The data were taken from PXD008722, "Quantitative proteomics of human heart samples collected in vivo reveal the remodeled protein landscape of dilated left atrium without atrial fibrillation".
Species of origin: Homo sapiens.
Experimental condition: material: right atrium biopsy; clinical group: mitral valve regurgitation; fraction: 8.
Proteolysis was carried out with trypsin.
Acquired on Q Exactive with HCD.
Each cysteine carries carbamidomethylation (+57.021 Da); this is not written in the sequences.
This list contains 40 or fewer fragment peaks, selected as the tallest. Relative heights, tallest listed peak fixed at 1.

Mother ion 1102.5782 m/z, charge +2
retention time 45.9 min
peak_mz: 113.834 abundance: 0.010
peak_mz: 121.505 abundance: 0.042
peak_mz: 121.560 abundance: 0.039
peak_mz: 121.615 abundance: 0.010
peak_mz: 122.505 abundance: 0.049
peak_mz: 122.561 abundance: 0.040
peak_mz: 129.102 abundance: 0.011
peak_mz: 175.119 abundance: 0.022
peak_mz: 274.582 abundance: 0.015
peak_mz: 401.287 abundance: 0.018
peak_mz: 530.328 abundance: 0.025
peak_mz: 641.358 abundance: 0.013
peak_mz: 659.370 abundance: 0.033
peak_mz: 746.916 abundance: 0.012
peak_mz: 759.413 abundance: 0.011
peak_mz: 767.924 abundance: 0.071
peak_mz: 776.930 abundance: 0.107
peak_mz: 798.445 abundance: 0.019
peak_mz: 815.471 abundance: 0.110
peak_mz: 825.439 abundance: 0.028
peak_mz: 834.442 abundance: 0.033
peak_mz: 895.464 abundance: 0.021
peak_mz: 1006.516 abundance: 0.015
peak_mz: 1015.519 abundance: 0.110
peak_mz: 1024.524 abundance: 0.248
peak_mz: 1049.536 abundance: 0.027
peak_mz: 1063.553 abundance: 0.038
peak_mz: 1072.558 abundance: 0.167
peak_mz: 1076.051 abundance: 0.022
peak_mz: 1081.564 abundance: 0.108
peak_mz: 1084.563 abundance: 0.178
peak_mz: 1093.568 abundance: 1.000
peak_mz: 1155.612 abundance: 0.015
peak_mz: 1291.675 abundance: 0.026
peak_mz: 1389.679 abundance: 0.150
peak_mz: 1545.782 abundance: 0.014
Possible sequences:
  FIFEDQIRPQDREELLR | confident
Molecular formula: C98H154N28O30
Mass error: +1.5 ppm
Bond coverage: 8 of 16
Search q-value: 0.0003
From protein: Band 3 anion transport protein (SLC4A1, P02730)
Position in protein: 139-155
Identified fragments:
175.119 → y1
401.287 → y3
530.328 → y4
641.358 → y5-H2O
659.370 → y5
767.924 → y12-H2O^2
776.930 → y12^2
798.445 → y6-NH3
815.471 → y6
825.439 → y13-H2O^2
834.442 → y13^2
1006.516 → b16-H2O^2
1015.519 → b16^2
1049.536 → b8
1093.568 → p-H2O^2
1155.612 → y9
1389.679 → b11
1545.782 → b12